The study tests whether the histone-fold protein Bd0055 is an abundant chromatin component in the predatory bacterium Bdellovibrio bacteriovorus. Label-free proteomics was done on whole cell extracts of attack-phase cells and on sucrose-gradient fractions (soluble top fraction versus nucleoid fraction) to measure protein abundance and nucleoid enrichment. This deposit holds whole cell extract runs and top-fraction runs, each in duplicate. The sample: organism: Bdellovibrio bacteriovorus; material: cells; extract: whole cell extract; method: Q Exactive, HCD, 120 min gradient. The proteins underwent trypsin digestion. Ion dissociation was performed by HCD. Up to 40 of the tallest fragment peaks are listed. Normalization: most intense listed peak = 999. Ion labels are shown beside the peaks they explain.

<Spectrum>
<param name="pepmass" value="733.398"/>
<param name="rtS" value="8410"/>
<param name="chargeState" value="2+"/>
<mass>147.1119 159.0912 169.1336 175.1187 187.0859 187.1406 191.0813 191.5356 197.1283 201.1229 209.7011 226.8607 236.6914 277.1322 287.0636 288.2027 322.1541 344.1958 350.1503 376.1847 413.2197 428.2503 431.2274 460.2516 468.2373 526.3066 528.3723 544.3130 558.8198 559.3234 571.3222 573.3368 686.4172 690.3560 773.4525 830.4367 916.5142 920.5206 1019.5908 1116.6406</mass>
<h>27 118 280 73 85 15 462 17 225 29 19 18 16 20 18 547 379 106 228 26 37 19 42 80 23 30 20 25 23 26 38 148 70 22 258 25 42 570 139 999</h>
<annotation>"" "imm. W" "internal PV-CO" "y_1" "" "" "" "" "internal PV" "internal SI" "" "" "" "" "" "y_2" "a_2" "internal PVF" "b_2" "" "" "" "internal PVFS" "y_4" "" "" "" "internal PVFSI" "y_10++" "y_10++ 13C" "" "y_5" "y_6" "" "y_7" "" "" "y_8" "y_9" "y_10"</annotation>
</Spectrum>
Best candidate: YWPVFSILGDIR
Reliability: 99%
Modifications: none; Chemical formula: C72H104N16O17; Theoretical neutral mass: 1464.7765 Da; Explained intensity: 82%; Bonds covered: 9 of 11; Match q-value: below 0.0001; Protein match: Uncharacterized protein (B9G79_11535, A0A1Z3N9L0); Residues whose order the peaks leave open: Y1-W2, G9-D10